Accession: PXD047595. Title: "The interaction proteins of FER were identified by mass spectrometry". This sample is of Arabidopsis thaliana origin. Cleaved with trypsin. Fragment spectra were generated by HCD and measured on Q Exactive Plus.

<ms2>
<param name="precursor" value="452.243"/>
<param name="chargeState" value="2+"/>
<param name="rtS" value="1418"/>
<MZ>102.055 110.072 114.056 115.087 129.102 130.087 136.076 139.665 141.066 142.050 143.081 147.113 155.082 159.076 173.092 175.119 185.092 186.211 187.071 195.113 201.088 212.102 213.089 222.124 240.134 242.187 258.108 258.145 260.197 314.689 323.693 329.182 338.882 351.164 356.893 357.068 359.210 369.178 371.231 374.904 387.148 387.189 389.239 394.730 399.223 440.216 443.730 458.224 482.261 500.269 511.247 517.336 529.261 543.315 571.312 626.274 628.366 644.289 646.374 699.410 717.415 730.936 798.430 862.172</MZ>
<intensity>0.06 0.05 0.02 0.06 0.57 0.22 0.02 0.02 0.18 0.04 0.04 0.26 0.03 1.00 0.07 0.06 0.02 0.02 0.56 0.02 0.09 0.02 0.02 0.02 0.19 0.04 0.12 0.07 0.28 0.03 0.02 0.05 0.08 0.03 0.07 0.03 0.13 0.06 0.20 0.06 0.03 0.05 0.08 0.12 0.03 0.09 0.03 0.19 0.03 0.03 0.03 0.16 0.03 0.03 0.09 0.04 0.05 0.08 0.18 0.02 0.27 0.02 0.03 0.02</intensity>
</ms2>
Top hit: DAAEKELK
Match probability: 99%
Mods: none
Molecular formula: C38H66N10O15
Intensity explained: 82%
Bonds covered: 7 of 7
Order not fixed by the main ion series: none
Peak annotations:
102.06	imm(E)
115.09	int(AA-CO)
129.10	y1-H2O
130.09	y1-NH3
143.08	int(AA)
147.11	y1
159.08	a2
173.09	int(AE-CO)
187.07	b2
201.09	int(AE)
240.13	int(EK-H2O)
242.19	y2-H2O
258.11	b3
258.15	int(EK)
260.20	y2
314.69	y5-H2O^2
323.69	y5^2
329.18	int(AEK)
359.21	y6^2
369.18	int(EKE-H2O)
371.23	y3-H2O
387.15	b4
387.19	int(EKE)
389.24	y3
394.73	y7^2
443.73	precursor-NH3^2
458.22	int(AEKE)
500.27	int(EKEL)
517.34	y4
626.27	b6-H2O
628.37	y5-H2O
644.29	b6
646.37	y5
699.41	y6-H2O
717.42	y6